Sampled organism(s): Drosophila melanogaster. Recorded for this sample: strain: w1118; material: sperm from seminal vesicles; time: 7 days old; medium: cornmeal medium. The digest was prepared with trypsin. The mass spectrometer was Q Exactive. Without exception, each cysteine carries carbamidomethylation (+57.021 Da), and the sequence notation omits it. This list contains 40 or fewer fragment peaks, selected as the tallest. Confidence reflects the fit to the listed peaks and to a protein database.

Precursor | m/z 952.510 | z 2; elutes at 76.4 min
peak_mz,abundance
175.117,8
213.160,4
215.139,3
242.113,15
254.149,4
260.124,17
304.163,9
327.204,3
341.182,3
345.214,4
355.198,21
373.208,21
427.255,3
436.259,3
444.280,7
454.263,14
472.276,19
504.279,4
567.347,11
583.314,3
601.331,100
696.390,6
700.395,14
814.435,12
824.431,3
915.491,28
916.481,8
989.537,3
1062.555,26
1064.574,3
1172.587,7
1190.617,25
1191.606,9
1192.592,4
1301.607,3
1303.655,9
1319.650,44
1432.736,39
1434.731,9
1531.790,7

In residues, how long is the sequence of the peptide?
Number of residues: 17.

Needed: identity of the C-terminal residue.
R, arginine.

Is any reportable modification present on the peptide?
No, nothing to report.

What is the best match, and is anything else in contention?
TGTLVLEQFTNVPTVER
Conf.: 0.99

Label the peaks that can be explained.
- 175.117: y1+
- 213.160: LV internal
- 215.139: TL internal
- 242.113: b3-H2O+
- 260.124: b3+
- 304.163: y2+
- 345.214: a4+
- 355.198: b4-H2O+
- 373.208: b4+
- 444.280: a5+
- 454.263: b5-H2O+
- 472.276: b5+
- 504.279: y4+
- 567.347: b6-H2O+
- 583.314: y5-H2O+
- 601.331: y5+
- 696.390: b7-H2O+
- 700.395: y6+
- 814.435: y7+
- 915.491: y8+
- 989.537: b9+
- 1062.555: y9+
- 1172.587: y10-H2O+
- 1190.617: y10+
- 1319.650: y11+
- 1432.736: y12+
- 1531.790: y13+

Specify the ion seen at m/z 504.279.
The ion y4+ gives the peak at m/z 504.279; it corresponds to the last 4 residues (TVER), charge 1+.

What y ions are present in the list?
y1, y2, y4, y5, y6, y7, y8, y9, y10, y11, y12 and y13.